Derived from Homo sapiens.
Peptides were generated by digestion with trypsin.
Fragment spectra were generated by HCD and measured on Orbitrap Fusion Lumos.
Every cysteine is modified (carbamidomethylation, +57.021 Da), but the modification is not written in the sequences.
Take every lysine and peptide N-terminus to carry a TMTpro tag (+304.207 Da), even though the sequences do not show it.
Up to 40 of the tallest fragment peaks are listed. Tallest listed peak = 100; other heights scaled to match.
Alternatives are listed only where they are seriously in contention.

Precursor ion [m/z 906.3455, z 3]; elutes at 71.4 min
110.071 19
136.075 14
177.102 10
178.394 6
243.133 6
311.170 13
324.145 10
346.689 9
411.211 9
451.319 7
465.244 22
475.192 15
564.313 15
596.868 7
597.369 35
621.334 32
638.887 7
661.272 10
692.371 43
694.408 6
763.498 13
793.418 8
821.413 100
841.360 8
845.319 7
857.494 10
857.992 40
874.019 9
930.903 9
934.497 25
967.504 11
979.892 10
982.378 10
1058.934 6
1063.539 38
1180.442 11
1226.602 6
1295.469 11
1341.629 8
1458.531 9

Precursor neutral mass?
2716.015 Da, calculated as (m/z − 1.00728) × 3.

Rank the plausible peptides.
CVGAELEYDS[Phospho]EHS[Phospho]DWHGFD 0.99

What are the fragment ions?
y4: 475.192
y5: 661.272
b1: 465.244
b2: 564.313
b3: 621.334
b4: 692.371
b5: 821.413
b6: 934.497
b7: 1063.539
b8: 1226.602
b9: 1341.629
y7-H3PO4: 845.319
y8-H3PO4: 982.378
b14-H3PO4^2: 979.892
a5: 793.418
internal-EL: 243.133
internal-WH: 324.145
immonium H: 110.071
immonium Y: 136.075

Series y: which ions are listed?
y4 and y5.